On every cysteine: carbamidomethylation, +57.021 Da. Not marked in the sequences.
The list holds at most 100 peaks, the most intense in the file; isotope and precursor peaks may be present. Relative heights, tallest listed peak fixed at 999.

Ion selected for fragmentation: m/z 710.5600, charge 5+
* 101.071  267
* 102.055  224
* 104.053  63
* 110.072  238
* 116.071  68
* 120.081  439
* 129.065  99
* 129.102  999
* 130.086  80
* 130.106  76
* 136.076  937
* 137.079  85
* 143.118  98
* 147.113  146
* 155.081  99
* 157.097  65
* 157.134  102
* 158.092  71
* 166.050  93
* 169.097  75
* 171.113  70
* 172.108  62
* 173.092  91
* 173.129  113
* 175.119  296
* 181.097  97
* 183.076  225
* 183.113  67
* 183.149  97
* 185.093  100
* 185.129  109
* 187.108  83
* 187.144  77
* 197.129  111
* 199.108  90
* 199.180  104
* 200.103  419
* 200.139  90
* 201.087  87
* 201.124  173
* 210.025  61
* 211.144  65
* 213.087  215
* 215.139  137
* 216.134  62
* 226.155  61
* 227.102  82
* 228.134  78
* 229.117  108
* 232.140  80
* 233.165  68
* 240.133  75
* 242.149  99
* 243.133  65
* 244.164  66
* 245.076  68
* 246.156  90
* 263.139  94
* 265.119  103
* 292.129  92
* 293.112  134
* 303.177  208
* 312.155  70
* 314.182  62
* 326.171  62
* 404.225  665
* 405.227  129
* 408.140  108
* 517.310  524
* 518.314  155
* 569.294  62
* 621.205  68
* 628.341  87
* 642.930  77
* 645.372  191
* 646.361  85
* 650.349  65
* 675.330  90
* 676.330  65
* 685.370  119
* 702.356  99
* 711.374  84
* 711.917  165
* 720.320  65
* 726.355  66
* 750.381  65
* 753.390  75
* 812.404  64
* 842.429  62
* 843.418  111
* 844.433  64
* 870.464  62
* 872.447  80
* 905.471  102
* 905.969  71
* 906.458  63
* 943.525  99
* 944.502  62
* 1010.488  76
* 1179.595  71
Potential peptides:
- AQYEDIAQKSKAEAESLYQSKYEELQITAGR selected as M+1 [very likely, 90%]
Mods: none; Calculated monoisotopic mass: 3546.7478 Da; Measured neutral mass: 3547.764 Da (M+1 peak); Residues whose order the peaks leave open: A1-Q2, Y3-I6, A7-K21, Y22-L25
Peak labels: imm(Q) at 101.071; imm(E) at 102.055; imm(Y) at 136.076; imm(Y) 13C at 137.079; y1-NH3 at 158.092; a2 at 172.108; y1 at 175.119; b2-NH3 at 183.076; b2 at 200.103; y2 at 232.140; y3 at 303.177; y6-H2O++ at 314.182; y4 at 404.225; y4 13C at 405.227; int. YED at 408.140; y5 at 517.310; y5 13C at 518.314; y6-NH3 at 628.341; y6 at 645.372; b6 at 720.320; y13-NH3++ at 753.390; y8-NH3 at 870.464; y10 at 1179.595

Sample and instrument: The sample derives from Homo sapiens. Recorded for this sample: material: peripheral blood mononuclear cells; treatment: inflammatory stimulation plus dexamethasone; extract: nuclear proteins; method: Q Exactive LC-MS/MS. The digest was prepared with trypsin. Note that fragmentation was by HCD.